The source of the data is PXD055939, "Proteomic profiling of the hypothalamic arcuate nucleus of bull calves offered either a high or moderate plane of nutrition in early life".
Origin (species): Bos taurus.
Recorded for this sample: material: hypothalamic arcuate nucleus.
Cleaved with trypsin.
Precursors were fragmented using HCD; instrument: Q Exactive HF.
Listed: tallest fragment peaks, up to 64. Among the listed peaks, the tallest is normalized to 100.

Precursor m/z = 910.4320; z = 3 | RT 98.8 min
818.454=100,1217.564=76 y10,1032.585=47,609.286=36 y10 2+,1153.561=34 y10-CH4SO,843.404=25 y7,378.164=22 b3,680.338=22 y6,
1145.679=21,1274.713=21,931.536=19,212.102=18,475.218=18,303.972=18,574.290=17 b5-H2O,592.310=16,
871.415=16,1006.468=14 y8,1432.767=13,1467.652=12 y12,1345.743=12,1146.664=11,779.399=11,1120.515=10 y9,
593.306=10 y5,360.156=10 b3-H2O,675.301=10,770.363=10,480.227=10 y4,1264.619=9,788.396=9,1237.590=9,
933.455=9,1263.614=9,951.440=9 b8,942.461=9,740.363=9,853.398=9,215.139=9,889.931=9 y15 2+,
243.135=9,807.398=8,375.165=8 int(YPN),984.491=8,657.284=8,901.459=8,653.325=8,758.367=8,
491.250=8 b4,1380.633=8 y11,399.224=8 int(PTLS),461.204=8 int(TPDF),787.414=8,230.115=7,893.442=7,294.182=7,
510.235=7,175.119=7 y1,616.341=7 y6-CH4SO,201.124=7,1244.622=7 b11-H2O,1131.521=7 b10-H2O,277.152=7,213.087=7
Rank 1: VDYLTPDFPTLSYPNYYSLM[Oxidation]TGR (near certain, 99%)
Modified residues: oxidation on M20
Precursor error: +0.4 ppm
Matched intensity: 41%
Measured neutral mass: 2728.274 Da
Order not shown by the fragments: V1-Y3, T5-F8, P9-L11, M20-G22
Probable co-eluting peptide: SATQSAEITIPVTFQAR (2+, m/z 910.48): 475.218 = b5, 818.454 = y7, 931.536 = y8, 1032.585 = y9, 1274.713 = y11, 1345.743 = y12